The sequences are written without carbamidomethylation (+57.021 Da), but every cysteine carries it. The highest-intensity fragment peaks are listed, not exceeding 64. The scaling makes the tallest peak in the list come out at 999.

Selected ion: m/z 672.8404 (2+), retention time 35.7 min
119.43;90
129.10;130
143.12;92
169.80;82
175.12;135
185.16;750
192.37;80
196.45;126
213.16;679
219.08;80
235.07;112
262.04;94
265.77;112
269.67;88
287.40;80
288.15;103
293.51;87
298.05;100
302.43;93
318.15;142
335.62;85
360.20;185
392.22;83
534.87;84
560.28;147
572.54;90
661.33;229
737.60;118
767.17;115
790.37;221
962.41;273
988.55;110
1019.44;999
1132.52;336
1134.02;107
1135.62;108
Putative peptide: VLIGGDETAEGQR
Confidence: near certain, 99%
Explained intensity: 60%
Bond coverage: 8 of 12
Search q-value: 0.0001
Organism: Sparus aurata
Residues the ladder does not order: V1-L2, G5-D6, A9-E10, G11-Q12
Peak annotations: y10 at 1019.44, a2 at 185.16, b2 at 213.16, y11 at 1132.52, y9 at 962.41, y6 at 661.33, y7 at 790.37, y3 at 360.20, y5 at 560.28, y1 at 175.12

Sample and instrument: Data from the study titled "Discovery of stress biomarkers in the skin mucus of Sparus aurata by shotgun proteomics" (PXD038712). The sample was prepared from Sparus aurata. Sample conditions: material: skin mucus; treatment: hypoxia. The sample was digested using trypsin. Analysis was carried out on Q Exactive.